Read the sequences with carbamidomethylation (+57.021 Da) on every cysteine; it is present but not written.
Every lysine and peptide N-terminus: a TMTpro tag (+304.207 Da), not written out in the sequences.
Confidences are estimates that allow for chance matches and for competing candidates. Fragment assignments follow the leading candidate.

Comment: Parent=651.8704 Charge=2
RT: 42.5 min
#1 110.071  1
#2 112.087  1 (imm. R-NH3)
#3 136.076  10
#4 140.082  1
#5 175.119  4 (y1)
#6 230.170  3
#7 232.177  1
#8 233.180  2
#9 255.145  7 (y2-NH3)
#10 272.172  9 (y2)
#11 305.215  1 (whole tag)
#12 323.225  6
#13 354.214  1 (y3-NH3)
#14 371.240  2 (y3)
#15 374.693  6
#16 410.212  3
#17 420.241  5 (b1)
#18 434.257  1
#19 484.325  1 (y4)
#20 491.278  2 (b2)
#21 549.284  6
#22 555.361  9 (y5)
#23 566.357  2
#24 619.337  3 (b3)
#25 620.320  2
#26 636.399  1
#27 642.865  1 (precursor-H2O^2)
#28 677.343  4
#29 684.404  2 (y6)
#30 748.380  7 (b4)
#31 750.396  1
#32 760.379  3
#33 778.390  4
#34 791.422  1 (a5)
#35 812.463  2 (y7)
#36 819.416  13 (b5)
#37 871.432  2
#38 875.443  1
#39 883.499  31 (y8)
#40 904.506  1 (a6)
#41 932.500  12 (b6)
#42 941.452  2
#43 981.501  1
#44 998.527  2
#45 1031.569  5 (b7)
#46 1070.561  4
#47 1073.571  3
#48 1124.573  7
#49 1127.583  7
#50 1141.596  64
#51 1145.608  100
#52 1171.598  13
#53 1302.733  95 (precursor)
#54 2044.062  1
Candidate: DAQEALVPR (confidence 99%)
PTMs: only the fixed ones; Theoretical neutral mass: 1301.7264 Da; Intensity explained: 45%; Neutral mass: 1301.726 Da

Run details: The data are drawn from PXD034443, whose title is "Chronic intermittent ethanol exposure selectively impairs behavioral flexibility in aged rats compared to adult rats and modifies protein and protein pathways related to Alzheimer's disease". The origin of the sample is Rattus norvegicus. Sample conditions: material: hippocampus; time: aged (70 weeks old at start); tmt mix: ethanol gavage and water gavage rats; fraction: 14. Proteins were proteolysed with trypsin. MS instrument: Q Exactive HF.